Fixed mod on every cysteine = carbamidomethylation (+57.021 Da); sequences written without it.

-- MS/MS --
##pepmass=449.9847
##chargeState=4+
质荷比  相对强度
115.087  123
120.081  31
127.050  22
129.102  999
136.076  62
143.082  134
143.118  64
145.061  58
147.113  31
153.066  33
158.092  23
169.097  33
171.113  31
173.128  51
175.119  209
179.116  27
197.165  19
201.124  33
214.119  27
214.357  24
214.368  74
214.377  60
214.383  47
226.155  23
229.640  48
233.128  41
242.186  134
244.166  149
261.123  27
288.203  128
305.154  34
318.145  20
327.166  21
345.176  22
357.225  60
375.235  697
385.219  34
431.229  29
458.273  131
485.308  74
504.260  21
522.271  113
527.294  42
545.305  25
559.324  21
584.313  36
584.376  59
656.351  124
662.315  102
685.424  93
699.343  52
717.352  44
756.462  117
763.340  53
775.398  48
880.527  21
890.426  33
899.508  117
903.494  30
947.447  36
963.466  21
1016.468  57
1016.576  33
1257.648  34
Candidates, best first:
* LKTDKPYGIN(deam)GSM(ox)SLR: very likely
Calculated mass: 1795.9138 Da; Explained intensity: 37%; Bonds covered: 8 of 15
Peaks accounted for: imm Y 136.076; y(1)-NH3 158.092; y(1) 175.119; y(3)-H2O^2 179.116; b(2) 242.186; y(2) 288.203; y(5)^2 305.154; int(PYG) 318.145; int(KTD-H2O) 327.166; int(KTD) 345.176; y(3)-H2O 357.225; y(3) 375.235; int(PYGI) 431.229; y(4)-CH4SO 458.273; y(4)-H2O 504.260; y(4) 522.271; y(5)-CH4SO 545.305; y(7)-CH4SO 717.352; y(7)-H2O 763.340; b(8) 903.494; b(9) 1016.576; b(12)-H2O 1257.648

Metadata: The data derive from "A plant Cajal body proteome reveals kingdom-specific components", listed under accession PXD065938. Source species: Nicotiana benthamiana. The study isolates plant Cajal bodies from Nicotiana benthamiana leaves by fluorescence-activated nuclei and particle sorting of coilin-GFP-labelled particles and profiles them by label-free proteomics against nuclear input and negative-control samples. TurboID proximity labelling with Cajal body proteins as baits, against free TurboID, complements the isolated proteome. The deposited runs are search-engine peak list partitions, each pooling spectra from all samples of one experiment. Sample conditions: material: leaf; extract: streptavidin-enriched biotinylated proteins; treatment: biotin labelling; method: Q Exactive HF, top7; pooled peak list. Cleavage enzyme: trypsin. These are deconvoluted peaks, so an ion of higher charge, the precursor included, can appear at its 1+ m/z.